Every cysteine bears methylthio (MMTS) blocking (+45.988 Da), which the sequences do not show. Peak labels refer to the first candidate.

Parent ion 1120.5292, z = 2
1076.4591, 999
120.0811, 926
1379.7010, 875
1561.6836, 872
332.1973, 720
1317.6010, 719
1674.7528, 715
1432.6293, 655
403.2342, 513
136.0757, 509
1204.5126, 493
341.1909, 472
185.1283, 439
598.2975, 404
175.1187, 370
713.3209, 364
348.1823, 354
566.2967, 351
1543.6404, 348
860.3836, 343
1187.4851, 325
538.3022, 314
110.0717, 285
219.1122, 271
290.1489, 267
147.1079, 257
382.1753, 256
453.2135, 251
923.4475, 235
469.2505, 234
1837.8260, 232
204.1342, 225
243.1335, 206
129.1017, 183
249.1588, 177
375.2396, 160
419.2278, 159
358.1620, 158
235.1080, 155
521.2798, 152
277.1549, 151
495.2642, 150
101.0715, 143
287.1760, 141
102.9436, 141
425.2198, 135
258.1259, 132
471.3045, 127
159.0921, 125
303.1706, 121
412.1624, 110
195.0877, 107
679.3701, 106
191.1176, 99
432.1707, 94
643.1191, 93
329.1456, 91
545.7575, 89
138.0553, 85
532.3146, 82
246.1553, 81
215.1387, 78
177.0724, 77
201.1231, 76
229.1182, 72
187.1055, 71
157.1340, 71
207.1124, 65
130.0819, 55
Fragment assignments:
204.1342 y(2) +GK
341.1909 y(3) +H
469.2505 y(4) +Q
598.2975 y(5) +E
713.3209 y(6) +D
860.3836 y(7) +F
1076.4591 y(9) +SE
1204.5126 y(10) +Q
1317.6010 y(11) +L
1432.6293 y(12) +D
1561.6836 y(13) +E
1674.7528 y(14) +L
1837.8260 y(15) +Y
185.1283 b(2) +LA
332.1973 b(3) +F
403.2342 b(4) +A
566.2967 b(5) +Y
679.3701 b(6) +L
923.4475 b(8) +ED
129.1017 y(1)-H2O
187.1055 y(2)-NH3
1187.4851 y(10)-NH3
1543.6404 y(13)-H2O
157.1340 a(2)
375.2396 a(4)
538.3022 a(5)
191.1176 internal AF-CO
195.0877 internal HG
201.1231 internal DL-CO
207.1124 internal AY-CO
215.1387 internal LE-CO
219.1122 internal AF
229.1182 internal DL
235.1080 internal AY
243.1335 internal LE
249.1588 internal YL-CO
277.1549 internal YL
290.1489 internal AFA
358.1620 internal LED
382.1753 internal FAY
453.2135 internal AFAY
101.0715 immonium Q
110.0717 immonium H
120.0811 immonium F
136.0757 immonium Y
Match: LAFAYLEDLQSEFDEQHGK
Estimated confidence: very strong, 99%
Modifications: none; Monoisotopic mass: 2239.0433 Da; Error: +0.2 ppm; Share of listed intensity explained: 78%; Cleavages seen: 15 of 18; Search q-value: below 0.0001; Taxon: Gallus gallus; Order taken from the database: L1-A2, S11-E12, G18-K19

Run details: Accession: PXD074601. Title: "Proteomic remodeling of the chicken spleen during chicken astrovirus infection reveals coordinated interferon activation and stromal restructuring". Sample: Gallus gallus. Recorded for this sample: strain: specific-pathogen-free White Leghorn; material: spleen; time: 4 days post-infection. The digest was prepared with trypsin. Spectrometer: Q Exactive.